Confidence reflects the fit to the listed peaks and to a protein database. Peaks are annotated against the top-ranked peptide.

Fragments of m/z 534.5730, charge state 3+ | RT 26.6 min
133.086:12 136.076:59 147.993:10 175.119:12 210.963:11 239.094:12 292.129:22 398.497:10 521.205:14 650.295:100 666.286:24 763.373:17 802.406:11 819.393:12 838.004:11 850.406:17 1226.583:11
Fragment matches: 175.119: y1; 650.295: y5; 763.373: y6; 850.406: y7; 292.129: b2; 136.076: imm. Y
Best match: YQGQM(+15.99)QSLSEQMR, probability 90%
Chemical formula: C64H104N20O24S2
Calculated monoisotopic mass: 1600.6974 Da
Precursor error: -0.1 ppm
Share of listed intensity explained: 62%
Bond coverage: 5 of 12
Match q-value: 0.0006
From protein: Sll0858 protein (sll0858, P73742)
Location: 108-120
Precursor neutral mass: 1600.697 Da

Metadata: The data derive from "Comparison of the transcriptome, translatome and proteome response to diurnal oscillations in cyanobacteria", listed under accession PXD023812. Species: Synechocystis sp. PCC 6803 substr. GT-I. Recorded for this sample: strain: PCC 6803 substrain GT-I; material: cells; medium: BG-11; setting: turbidostat photobioreactor, artificial day-night light regime, 7% CO2. Cleaved with trypsin. Instrument used: Q Exactive HF. Fragmentation used: HCD.